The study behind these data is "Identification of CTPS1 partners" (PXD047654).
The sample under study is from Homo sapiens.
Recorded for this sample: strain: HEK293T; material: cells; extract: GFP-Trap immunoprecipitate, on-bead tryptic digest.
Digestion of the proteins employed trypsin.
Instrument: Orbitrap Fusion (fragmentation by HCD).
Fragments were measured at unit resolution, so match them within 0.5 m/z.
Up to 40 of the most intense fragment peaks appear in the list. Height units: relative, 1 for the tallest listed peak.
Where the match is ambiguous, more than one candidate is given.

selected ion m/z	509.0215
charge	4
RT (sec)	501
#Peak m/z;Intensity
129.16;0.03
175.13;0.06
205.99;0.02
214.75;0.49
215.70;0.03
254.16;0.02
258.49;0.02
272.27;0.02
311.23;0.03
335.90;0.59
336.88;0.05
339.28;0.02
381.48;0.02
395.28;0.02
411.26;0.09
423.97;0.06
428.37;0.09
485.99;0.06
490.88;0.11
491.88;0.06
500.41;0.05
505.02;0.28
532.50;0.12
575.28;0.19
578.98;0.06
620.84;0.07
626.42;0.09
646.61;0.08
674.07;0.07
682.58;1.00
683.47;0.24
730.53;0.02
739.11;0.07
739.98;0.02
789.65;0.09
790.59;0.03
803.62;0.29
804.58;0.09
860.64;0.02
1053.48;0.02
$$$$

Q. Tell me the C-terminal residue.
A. It is arginine (R).

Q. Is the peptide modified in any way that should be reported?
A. No, there is none to report.

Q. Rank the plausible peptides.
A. GPRPIREAGEQGDIEPRR
Confidence in the match: confident

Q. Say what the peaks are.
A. y1 (175.13), y3^2 (214.75), b3 (311.23), y5^2 (335.90), b6^2 (339.28), y3 (428.37), y8^2 (485.99), b10^2 (532.50), y15^3 (575.28), y10^2 (578.98), b13^2 (682.58), b14^2 (739.11), b15^2 (803.62)

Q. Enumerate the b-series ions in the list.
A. b3, b6, b10, b13, b14 and b15.

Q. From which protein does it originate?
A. Ras GTPase-activating protein-binding protein 1 (G3BP1, Q13283), residues 315 to 332.

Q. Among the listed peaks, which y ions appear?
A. y1, y3, y5, y8, y10 and y15.